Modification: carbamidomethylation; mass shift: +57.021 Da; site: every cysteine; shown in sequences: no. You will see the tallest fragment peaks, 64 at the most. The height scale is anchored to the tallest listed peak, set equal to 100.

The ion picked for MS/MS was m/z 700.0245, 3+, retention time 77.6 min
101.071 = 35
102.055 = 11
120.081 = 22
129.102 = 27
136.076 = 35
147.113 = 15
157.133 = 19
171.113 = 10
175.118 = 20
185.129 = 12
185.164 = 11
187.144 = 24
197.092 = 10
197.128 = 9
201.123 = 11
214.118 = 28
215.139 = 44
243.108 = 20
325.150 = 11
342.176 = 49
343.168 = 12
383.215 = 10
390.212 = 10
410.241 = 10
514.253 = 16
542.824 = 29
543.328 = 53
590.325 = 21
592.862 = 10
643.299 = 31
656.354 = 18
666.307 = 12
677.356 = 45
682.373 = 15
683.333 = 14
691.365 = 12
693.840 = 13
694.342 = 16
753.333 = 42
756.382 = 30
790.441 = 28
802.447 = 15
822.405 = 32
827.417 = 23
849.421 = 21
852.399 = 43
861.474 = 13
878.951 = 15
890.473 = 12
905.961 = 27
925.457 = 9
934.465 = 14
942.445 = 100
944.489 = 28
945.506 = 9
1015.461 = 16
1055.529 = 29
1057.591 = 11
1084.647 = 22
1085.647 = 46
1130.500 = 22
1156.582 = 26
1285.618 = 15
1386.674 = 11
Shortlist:
1. VNQIGTLSETLDAIEMAHR | 0.99
Modified residues: none
Molecular formula: C88H148N26O31S
Theoretical neutral mass: 2097.0525 Da
Precursor mass error: -0.4 ppm
Intensity explained: 37%
Bonds covered: 13 of 18
Neutral mass: 2097.052 Da
Ion assignments:
  101.071 imm. Q
  102.055 imm. E
  175.118 y1
  197.092 b2-NH3
  214.118 b2
  325.150 b3-NH3
  342.176 b3
  383.215 y3
  514.253 y4
  643.299 y5
  694.342 parent-NH3³⁺
  756.382 y6
  822.405 y15²⁺
  827.417 y7
  878.951 y16²⁺
  925.457 b9-NH3
  934.465 y17-NH3²⁺
  942.445 y8
  1055.529 y9
  1156.582 y10
  1285.618 y11
Looks chimeric with: VPLKEM(ox)SSYSTALSSLTGGR/3 at m/z 700.69, with b2 197.128, y4 390.212, y6 590.325, y7 677.356, y8 790.441, y9 861.474

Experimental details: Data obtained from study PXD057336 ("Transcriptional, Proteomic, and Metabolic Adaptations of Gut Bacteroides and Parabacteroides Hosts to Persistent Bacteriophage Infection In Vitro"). The protease used was trypsin. Spectra were recorded on Orbitrap Exploris 480 using HCD fragmentation.